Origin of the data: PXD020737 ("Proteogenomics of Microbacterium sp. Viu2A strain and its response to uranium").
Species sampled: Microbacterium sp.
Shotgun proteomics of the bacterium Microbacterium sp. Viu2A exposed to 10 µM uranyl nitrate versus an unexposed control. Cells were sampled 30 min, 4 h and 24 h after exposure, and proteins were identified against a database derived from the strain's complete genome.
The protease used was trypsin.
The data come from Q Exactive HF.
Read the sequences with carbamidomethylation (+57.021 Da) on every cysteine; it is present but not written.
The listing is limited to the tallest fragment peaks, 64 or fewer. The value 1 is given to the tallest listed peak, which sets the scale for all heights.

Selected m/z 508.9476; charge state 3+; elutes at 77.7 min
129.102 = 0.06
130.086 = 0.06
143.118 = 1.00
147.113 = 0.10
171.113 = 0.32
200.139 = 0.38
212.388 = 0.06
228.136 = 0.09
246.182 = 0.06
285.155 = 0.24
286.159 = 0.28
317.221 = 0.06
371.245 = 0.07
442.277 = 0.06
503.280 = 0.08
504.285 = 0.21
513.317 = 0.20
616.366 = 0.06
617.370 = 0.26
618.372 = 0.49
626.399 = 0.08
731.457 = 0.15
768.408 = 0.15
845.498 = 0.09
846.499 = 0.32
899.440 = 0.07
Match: GRELSPAGMLAAVPR (confidence 0.90)
Explained intensity: 14% | Observed mass: 1523.821 Da | Stretches of unproven order: G1-G8, V13-R15
Ions assigned: 371.245 is y3, 442.277 is y4, 503.280 is p-NH3+++, 513.317 is y5, 626.399 is y6, 768.408 is b8, 899.440 is b9